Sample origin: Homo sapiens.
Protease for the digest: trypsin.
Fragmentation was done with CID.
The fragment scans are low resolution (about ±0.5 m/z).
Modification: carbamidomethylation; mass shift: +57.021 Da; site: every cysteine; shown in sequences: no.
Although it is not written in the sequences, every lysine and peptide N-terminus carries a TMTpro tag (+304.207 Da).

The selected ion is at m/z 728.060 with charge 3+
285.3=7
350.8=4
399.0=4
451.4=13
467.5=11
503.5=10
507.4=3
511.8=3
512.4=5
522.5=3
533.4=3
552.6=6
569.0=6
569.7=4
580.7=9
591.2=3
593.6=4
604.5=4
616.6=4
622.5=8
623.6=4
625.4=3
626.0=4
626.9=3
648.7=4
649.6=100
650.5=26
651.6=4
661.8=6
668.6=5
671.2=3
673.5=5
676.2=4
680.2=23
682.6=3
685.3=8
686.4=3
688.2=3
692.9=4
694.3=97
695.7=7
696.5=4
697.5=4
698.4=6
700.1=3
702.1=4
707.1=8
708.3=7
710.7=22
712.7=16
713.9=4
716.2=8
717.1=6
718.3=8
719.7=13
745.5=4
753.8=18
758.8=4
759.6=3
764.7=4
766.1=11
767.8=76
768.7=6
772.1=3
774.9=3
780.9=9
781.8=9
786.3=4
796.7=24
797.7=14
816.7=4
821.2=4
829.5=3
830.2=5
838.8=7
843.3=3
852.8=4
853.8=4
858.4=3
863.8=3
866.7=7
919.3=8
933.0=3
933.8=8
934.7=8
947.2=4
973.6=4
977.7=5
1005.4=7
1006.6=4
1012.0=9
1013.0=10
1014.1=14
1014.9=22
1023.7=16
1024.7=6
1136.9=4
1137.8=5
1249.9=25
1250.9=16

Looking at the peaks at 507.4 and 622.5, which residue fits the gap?
The gap amounts to 115.1; the matching residue is aspartate (D) at residue mass 115.0.

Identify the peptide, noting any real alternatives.
SDDGTQDLLHFPTK
Probability: 0.99
Competing matches: n/a

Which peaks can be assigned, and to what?
y1 = 451.4, y5(2+) = 467.5, b7-18(2+) = 503.5, b2 = 507.4, y2 = 552.6, y7(2+) = 580.7, b3 = 622.5, b3 13C = 623.6, y3 = 649.6, y3 13C = 650.5, b10(2+) = 694.3, b11(2+) = 767.8, y11(2+) = 780.9, y4 = 796.7, y4 13C = 797.7, y5 = 933.8, b7 = 1023.7, b7 13C = 1024.7, b9 = 1249.9, b9 13C = 1250.9